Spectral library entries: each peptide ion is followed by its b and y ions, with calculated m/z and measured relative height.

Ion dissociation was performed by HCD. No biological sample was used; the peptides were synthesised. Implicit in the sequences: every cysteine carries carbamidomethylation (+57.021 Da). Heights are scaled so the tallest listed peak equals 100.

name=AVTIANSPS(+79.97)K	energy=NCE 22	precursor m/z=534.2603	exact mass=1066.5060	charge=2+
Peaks
147.1128, 3 "y(1)"
171.1128, 44 "b(2)"
272.1605, 31 "b(3)"
385.2445, 9 "b(4)"
411.1639, 5 "y(3)"
449.2075, 38 "y(8)^2"
456.2816, 8 "b(5)"
498.1960, 8 "y(4)"
498.7417, 3 "y(9)^2"
570.3246, 2 "b(6)"
612.2389, 19 "y(5)"
657.3566, 2 "b(7)"
683.2760, 65 "y(6)"
796.3600, 30 "y(7)"
897.4077, 100 "y(8)"

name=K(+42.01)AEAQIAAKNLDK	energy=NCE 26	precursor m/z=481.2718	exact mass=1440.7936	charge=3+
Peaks
147.1128, 14 "y(1)"
242.1499, 27 "b(2)"
262.1397, 6 "y(2)"
285.6477, 7 "b(5)^2"
309.1845, 2 "y(5)^2"
342.1898, 6 "b(6)^2"
344.7030, 5 "y(6)^2"
371.1925, 13 "b(3)"
375.2238, 2 "y(3)"
377.7083, 4 "b(7)^2"
380.2216, 12 "y(7)^2"
436.7636, 5 "y(8)^2"
442.2296, 10 "b(4)"
489.2667, 10 "y(4)"
500.7929, 7 "y(9)^2"
534.2958, 2 "b(10)^2"
536.3115, 27 "y(10)^2"
570.2882, 37 "b(5)"
600.8328, 100 "y(11)^2"
617.3617, 10 "y(5)"
636.3513, 80 "y(12)^2"
648.3513, 11 "b(12)^2"
683.3723, 12 "b(6)"
688.3988, 31 "y(6)"
754.4094, 3 "b(7)"
759.4359, 40 "y(7)"
825.4465, 2 "b(8)"
872.5200, 14 "y(8)"
1000.5786, 1 "y(9)"
1071.6157, 1 "y(10)"

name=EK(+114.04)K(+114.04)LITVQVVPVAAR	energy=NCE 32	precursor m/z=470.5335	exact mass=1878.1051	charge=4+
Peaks
175.1190, 8 "y(1)"
246.1561, 1 "y(2)"
257.1608, 13 "y(5)^2"
317.1932, 12 "y(3)"
356.2292, 1 "y(7)^2"
372.1878, 2 "b(2)"
416.2616, 8 "y(4)"
471.2744, 3 "b(6)^2"
513.3143, 100 "y(5)"
520.8086, 3 "b(7)^2"
584.8379, 4 "b(8)^2"
612.3828, 4 "y(6)"
614.3256, 1 "b(3)"
634.3721, 2 "b(9)^2"
711.4512, 2 "y(7)"
727.4097, 2 "b(4)"
839.5098, 1 "y(8)"
840.4938, 6 "b(5)"
941.5414, 3 "b(6)"
1040.6099, 2 "b(7)"
1168.6685, 1 "b(8)"

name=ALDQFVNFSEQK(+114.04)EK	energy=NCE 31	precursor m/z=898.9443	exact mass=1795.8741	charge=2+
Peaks
147.1128, 8 "y(1)"
185.1284, 30 "b(2)"
276.1554, 6 "y(2)"
300.1554, 23 "b(3)"
428.2140, 24 "b(4)"
505.2511, 1 "y(7)^2"
518.2933, 28 "y(3)"
562.2725, 4 "y(8)^2"
575.2824, 30 "b(5)"
646.3519, 22 "y(4)"
674.3508, 8 "b(6)"
685.3409, 3 "y(10)^2"
775.3945, 18 "y(5)"
788.3937, 3 "b(7)"
806.8837, 3 "y(12)^2"
862.4265, 59 "y(6)"
863.4258, 23 "y(13)^2"
935.4622, 4 "b(8)"
1009.4949, 51 "y(7)"
1022.4942, 1 "b(9)"
1123.5378, 100 "y(8)"
1222.6062, 61 "y(9)"
1369.6747, 26 "y(10)"
1612.7601, 4 "y(12)"

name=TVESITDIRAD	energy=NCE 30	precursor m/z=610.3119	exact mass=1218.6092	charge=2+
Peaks
201.1234, 79 "b(2)"
330.1660, 15 "b(3)"
361.1830, 8 "y(3)"
417.1980, 9 "b(4)"
474.2671, 51 "y(4)"
589.2940, 24 "y(5)"
690.3417, 73 "y(6)"
803.4258, 23 "y(7)"
890.4578, 53 "y(8)"
1019.5004, 100 "y(9)"

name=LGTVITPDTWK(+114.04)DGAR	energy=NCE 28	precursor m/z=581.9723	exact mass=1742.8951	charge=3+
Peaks
171.1128, 10 "b(2)"
175.1190, 2 "y(1)"
272.1605, 11 "b(3)"
303.1775, 9 "y(3)"
330.6748, 4 "y(5)^2"
371.2289, 7 "b(4)"
418.2045, 16 "y(4)"
423.7145, 6 "y(6)^2"
474.2383, 9 "y(7)^2"
484.3130, 2 "b(5)"
531.7518, 2 "y(8)^2"
580.2782, 100 "y(9)^2"
585.3607, 1 "b(6)"
630.8020, 53 "y(10)^2"
660.3423, 19 "y(5)"
687.3441, 16 "y(11)^2"
736.8782, 5 "y(12)^2"
787.4021, 3 "y(13)^2"
815.9128, 6 "y(14)^2"
846.4217, 8 "y(6)"
947.4694, 7 "y(7)"
1062.4963, 5 "y(8)"
1159.5491, 31 "y(9)"
1260.5967, 7 "y(10)"
1373.6808, 1 "y(11)"

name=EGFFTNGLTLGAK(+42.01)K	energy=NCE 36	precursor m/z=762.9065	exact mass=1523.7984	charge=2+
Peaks
147.1128, 17 "y(1)"
187.0713, 54 "b(2)"
317.2183, 78 "y(2)"
334.1397, 38 "b(3)"
388.2554, 28 "y(3)"
445.2769, 100 "y(4)"
558.3610, 50 "y(5)"
659.4086, 66 "y(6)"
772.4927, 15 "y(7)"
829.5142, 51 "y(8)"
943.5571, 39 "y(9)"
1044.6047, 47 "y(10)"
1191.6732, 16 "y(11)"

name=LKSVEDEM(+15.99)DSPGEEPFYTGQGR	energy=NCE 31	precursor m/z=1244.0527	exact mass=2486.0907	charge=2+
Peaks
232.1404, 13 "y(2)"
242.1863, 19 "b(2)"
329.2183, 7 "b(3)"
417.2205, 30 "y(4)"
428.2867, 9 "b(4)"
518.2681, 37 "y(5)"
557.3293, 12 "b(5)"
672.3563, 19 "b(6)"
681.3315, 24 "y(6)"
801.3989, 7 "b(7)"
925.4526, 100 "y(8)"
1054.4952, 24 "y(9)"
1063.4612, 25 "b(9)"
1064.4568, 9 "b(19)^2"
1150.4933, 15 "b(10)"
1183.5378, 7 "y(10)"
1240.5593, 9 "y(11)"
1337.6121, 90 "y(12)"
1424.6440, 45 "y(13)"
1539.6710, 16 "y(14)"
1562.6527, 7 "b(14)"
1686.7064, 9 "y(15)"

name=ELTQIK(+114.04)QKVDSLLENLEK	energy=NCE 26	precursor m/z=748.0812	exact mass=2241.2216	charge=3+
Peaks
147.1128, 10 "y(1)"
243.1339, 35 "b(2)"
276.1554, 6 "y(2)"
344.1816, 10 "b(3)"
389.2395, 4 "y(3)"
472.2402, 15 "b(4)"
503.2824, 12 "y(4)"
542.3115, 10 "b(8)^2"
580.3139, 3 "y(10)^2"
585.3243, 17 "b(5)"
591.8457, 31 "b(9)^2"
632.3250, 26 "y(5)"
644.3614, 22 "y(11)^2"
649.3591, 21 "b(10)^2"
692.8752, 6 "b(11)^2"
708.3907, 21 "y(12)^2"
745.4091, 45 "y(6)"
749.4172, 9 "b(12)^2"
805.9592, 9 "b(13)^2"
827.4622, 6 "b(6)"
829.4596, 100 "y(13)^2"
858.4931, 14 "y(7)"
870.4805, 3 "b(14)^2"
886.0016, 61 "y(14)^2"
927.5020, 5 "b(15)^2"
945.5251, 33 "y(8)"
950.0309, 37 "y(15)^2"
955.5207, 5 "b(7)"
984.0440, 3 "b(16)^2"
1000.5547, 94 "y(16)^2"
1048.5653, 5 "b(17)^2"
1057.0968, 2 "y(17)^2"
1060.5521, 60 "y(9)"
1159.6205, 19 "y(10)"